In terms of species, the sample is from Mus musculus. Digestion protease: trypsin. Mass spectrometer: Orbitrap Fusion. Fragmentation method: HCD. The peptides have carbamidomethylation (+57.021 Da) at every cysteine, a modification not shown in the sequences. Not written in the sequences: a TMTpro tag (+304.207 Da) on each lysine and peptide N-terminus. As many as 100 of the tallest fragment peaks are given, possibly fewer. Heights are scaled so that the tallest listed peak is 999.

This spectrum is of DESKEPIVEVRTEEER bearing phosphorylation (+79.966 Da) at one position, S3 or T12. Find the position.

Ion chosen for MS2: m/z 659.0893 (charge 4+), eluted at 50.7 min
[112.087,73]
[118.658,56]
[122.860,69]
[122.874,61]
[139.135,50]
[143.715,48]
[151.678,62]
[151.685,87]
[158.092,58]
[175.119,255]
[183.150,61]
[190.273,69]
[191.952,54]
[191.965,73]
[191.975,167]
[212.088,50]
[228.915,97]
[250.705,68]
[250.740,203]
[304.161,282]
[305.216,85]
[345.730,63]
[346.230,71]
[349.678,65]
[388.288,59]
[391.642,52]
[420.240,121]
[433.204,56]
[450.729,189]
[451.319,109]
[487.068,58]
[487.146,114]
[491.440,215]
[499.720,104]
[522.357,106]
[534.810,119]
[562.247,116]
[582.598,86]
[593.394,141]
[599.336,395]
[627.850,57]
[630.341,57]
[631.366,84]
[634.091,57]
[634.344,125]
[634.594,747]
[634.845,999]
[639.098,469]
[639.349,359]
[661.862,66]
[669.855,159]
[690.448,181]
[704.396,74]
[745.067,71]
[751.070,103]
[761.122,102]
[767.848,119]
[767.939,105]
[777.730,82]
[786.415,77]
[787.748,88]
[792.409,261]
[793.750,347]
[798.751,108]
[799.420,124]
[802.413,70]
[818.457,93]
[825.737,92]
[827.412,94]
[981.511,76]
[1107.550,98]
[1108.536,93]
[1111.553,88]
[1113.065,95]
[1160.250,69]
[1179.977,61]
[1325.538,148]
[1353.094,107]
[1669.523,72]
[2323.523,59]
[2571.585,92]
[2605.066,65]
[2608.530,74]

Assigned site T12: DESKEPIVEVRT(+79.97)EEER. y7 2+ at 499.720, b4 2+ at 534.810 and b5 2+ at 599.336 will fit T12 but will not fit S3.

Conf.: 99%
Peaks accounted for:
| m/z | ion |
|---|---|
| 175.119 | y1 |
| 304.161 | y2 |
| 433.204 | y3 |
| 562.247 | y4 |
| 499.720 | y7 2+ |
| 1107.550 | y15 2+ |
| 420.240 | b1 |
| 534.810 | b4 2+ |
| 599.336 | b5 2+ |
| 704.396 | b7 2+ |
| 818.457 | b9 2+ |
| 158.092 | y1-NH3 |
| 450.729 | y7-H3PO4 2+ |
| 669.855 | y11-H3PO4 2+ |
| 639.349 | b6-NH3 2+ |
| 634.594 | precursor-H3PO4 4+ |
| 112.087 | imm R-NH3 |
| 305.216 | cleaved tag |
| 634.845 | precursor-H3PO4 4+ isotope |